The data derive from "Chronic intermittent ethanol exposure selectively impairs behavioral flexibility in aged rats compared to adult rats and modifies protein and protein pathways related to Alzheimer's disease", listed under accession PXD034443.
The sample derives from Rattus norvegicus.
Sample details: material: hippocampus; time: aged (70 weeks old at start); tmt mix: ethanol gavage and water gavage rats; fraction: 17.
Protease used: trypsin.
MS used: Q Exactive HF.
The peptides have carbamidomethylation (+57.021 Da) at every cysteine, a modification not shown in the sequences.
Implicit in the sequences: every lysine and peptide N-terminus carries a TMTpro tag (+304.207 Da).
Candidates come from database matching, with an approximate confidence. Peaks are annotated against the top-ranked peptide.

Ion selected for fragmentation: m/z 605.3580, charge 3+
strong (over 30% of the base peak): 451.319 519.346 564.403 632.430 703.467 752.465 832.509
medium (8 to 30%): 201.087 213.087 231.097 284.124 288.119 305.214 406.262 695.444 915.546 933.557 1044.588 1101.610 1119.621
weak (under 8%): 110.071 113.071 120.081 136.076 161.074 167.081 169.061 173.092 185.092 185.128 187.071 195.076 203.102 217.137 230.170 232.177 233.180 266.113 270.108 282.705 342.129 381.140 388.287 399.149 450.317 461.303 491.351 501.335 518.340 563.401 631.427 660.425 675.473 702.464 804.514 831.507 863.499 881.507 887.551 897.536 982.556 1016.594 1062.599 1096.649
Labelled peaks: y1 at 451.319; y2 at 564.403; y2++ at 282.705; y3 at 695.444; y4 at 752.465; y5 at 881.507; y6 at 982.556; b1 at 406.262; b2 at 519.346; b3 at 632.430; b4 at 703.467; b5 at 832.509; b6 at 933.557; b7 at 1062.599; b8 at 1119.621; y5-H2O at 863.499; b2-H2O at 501.335; b6-H2O at 915.546; b7-H2O at 1044.588; b8-H2O at 1101.610; a2 at 491.351; a4 at 675.473; a5 at 804.514; int. EG-H2O at 169.061; int. AE-CO at 173.092; int. LA at 185.128; int. EG at 187.071; int. AE at 201.087; int. ET-CO at 203.102; int. ET-H2O at 213.087; int. ET at 231.097; int. TEG-H2O at 270.108; int. TEG at 288.119; intact tag at 305.214
Best candidate: TILAETEGMLK (0.99)
Error: +0.3 ppm; Share of listed intensity explained: 87%; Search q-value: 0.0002; Order not fixed by the main ion series: none